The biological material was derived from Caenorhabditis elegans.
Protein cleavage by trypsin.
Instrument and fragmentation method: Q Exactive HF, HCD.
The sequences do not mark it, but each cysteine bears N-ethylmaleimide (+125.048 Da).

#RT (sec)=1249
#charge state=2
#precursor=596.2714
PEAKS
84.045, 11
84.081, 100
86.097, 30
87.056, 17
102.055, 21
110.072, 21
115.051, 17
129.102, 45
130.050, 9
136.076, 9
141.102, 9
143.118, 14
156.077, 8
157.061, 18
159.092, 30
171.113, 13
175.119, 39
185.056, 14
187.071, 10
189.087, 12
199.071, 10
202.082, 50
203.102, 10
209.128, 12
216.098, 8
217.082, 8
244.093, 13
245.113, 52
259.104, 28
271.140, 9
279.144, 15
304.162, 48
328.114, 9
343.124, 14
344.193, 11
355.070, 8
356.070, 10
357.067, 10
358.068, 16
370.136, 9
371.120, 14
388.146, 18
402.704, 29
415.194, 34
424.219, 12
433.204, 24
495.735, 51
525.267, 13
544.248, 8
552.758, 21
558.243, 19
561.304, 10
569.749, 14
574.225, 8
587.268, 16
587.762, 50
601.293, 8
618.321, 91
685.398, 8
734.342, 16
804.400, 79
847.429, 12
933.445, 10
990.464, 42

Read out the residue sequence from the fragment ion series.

Charge 2+ and m/z 596.2714 put the neutral mass of the precursor at 1190.528 Da.

Starting from water plus a proton (19.018), the y series reads from the C-terminus:
y1 175.119: +156.101 = R
y2 304.162: +129.043 = E
y3 433.204: +129.042 = E
y4 561.304: +128.100 = K
y5 618.321: +57.017 = G
y6 804.400: +186.079 = W
y7 933.445: +129.045 = E
y8 990.464: +57.019 = G
From the last y ion to the whole peptide (MH+): 201.07 = possibly N + S

b ions read from the N-terminal end; the starting point is a proton (1.007):
b2 202.082: +201.075 = possibly N + S
b3 259.104: +57.022 = G
b4 388.146: +129.042 = E
b5 574.225: +186.079 = W

These steps get as far as (201.075 Da)GEWGKEER, leaving the gaps open.

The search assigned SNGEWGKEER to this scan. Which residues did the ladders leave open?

- SN: calculated 201.075, observed 201.075
Calculated mass 1190.532 Da; observed 1190.528 Da.

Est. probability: 99%
Matched peaks: immonium K-NH3 (84.081); y5 (618.321); y6 (804.400); y8++ (495.735); prec-NH3++ (587.762); b2 (202.082); y2 (304.162); y8 (990.464); y1 (175.119); y3-H2O (415.194); immonium W (159.092); y6++ (402.704); b3 (259.104); y3 (433.204); immonium E (102.055); y9++ (552.758); b4 (388.146); immonium N (87.056); prec-H2O++ (587.268); b4-NH3 (371.120); b2-NH3 (185.056); immonium E-H2O (84.045); y4 (561.304); y7 (933.445); internal GE (187.071); b4-H2O (370.136); y5-NH3 (601.293); y9-NH3++ (544.248); b5 (574.225)